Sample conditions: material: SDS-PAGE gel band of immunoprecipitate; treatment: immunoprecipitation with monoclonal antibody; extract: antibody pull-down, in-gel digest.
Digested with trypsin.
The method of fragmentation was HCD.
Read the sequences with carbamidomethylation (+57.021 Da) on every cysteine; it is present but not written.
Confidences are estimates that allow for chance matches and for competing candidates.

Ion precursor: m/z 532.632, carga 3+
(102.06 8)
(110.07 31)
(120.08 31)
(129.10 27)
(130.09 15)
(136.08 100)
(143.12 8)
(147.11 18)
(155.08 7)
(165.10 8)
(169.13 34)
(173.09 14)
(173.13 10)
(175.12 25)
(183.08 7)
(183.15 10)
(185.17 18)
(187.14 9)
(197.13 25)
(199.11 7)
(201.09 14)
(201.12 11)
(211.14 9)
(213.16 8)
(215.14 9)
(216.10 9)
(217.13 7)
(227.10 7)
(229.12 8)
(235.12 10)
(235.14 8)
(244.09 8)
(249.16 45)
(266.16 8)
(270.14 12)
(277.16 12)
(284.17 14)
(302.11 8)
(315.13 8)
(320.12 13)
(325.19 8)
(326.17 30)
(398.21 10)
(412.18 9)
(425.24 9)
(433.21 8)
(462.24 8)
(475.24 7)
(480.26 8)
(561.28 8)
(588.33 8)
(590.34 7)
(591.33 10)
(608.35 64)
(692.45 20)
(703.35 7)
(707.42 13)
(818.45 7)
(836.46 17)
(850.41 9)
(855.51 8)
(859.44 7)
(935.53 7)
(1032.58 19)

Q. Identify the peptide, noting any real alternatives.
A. IYSSLPVEVPLNHK
Conf.: 99%

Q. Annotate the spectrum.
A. immonium E (102.06) | immonium H (110.07) | y1-18 (129.10) | y1-17 (130.09) | immonium Y (136.08) | y1 (147.11) | PV-28 internal (169.13) | SL-28 internal (173.13) | LP-28 internal (183.15) | PV internal (197.13) | SL internal (201.12) | LP internal (211.14) | VE internal (229.12) | a2 (249.16) | y2-18 (266.16) | b2 (277.16) | y2 (284.17) | PLN internal (325.19) | PVE internal (326.17) | y3 (398.21) | PVEV internal (425.24) | b4-18 (433.21) | PLNH internal (462.24) | y5-17 (591.33) | y5 (608.35) | y6 (707.42) | y7-18 (818.45) | y7 (836.46) | y8 (935.53) | y9 (1032.58)

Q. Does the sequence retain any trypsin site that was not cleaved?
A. Count: 0.